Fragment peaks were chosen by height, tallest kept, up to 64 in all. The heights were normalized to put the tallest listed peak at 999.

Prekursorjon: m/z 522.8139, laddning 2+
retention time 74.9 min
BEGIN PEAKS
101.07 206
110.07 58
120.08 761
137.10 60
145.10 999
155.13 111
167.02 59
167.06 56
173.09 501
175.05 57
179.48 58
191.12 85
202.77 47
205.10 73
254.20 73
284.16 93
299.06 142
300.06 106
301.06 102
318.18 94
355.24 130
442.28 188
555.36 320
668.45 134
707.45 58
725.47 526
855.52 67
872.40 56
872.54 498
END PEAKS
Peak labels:
  155.13 y(1)+
  254.20 y(2)+
  355.24 y(3)+
  442.28 y(4)+
  555.36 y(5)+
  668.45 y(6)+
  725.47 y(7)+
  872.54 y(8)+
  173.09 b(2)+
  855.52 y(8)-NH3+
  145.10 a(2)+
  205.10 int(FG)
  318.18 int(FGI)
  120.08 immonium F
First choice: TAFGIISTVK[Label:13C(6)15N(2)] (prob. 0.99)
PTMs: a heavy SILAC label on K10
Precursor error: +2.5 ppm
Explained intensity: 78%
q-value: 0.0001
Precursor neutral mass: 1043.613 Da
Order taken from the database: T1-A2

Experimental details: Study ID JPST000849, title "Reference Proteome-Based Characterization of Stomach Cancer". Sample organism: Homo sapiens. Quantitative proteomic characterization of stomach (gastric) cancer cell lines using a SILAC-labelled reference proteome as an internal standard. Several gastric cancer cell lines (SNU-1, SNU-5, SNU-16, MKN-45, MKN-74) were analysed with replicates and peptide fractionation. Experimental condition: strain: MKN-45; material: cells; health: stomach cancer; fraction: fraction 7. The peptides come from proteins digested with trypsin. Acquisition: HCD on Q Exactive.